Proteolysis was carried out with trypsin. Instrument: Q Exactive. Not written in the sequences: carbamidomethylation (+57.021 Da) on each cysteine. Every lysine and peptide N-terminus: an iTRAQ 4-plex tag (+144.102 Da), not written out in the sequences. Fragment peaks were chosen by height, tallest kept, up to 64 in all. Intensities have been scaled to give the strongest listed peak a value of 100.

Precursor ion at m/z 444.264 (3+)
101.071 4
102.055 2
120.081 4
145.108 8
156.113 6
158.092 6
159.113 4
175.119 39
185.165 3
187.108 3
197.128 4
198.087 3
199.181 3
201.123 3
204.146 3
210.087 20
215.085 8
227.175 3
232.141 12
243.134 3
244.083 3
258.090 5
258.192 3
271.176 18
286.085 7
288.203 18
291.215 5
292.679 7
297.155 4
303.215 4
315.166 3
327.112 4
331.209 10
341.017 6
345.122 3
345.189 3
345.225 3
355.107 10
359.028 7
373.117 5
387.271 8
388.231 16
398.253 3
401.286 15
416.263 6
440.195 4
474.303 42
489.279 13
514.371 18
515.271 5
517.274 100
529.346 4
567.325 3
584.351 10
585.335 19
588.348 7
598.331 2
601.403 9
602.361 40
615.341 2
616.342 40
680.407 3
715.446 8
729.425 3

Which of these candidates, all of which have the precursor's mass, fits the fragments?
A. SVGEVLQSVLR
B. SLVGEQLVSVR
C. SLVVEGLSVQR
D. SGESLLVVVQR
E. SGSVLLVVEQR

Option: A; peptide: SVGEVLQSVLR. A count of matched b and y ions gives 12 for A, 3 for B, 6 for C, 2 for D and 3 for E.

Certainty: 99%
Annotation: 101.071 is Q immonium, 102.055 is E immonium, 145.108 is intact tag, 158.092 is y_1-NH3, 159.113 is internal-SV-CO, 175.119 is y_1, 187.108 is internal-SV, 204.146 is a_1, 232.141 is b_1, 271.176 is y_2-NH3, 288.203 is y_2, 292.679 is y_5-H2O²⁺, 297.155 is internal-QSV-H2O, 303.215 is a_2, 315.166 is internal-QSV, 331.209 is b_2, 387.271 is y_3, 388.231 is b_3, 474.303 is y_4, 489.279 is a_4, 517.274 is b_4, 584.351 is y_5-H2O, 585.335 is y_5-NH3, 588.348 is a_5, 598.331 is b_5-H2O, 602.361 is y_5, 616.342 is b_5, 715.446 is y_6, 729.425 is b_6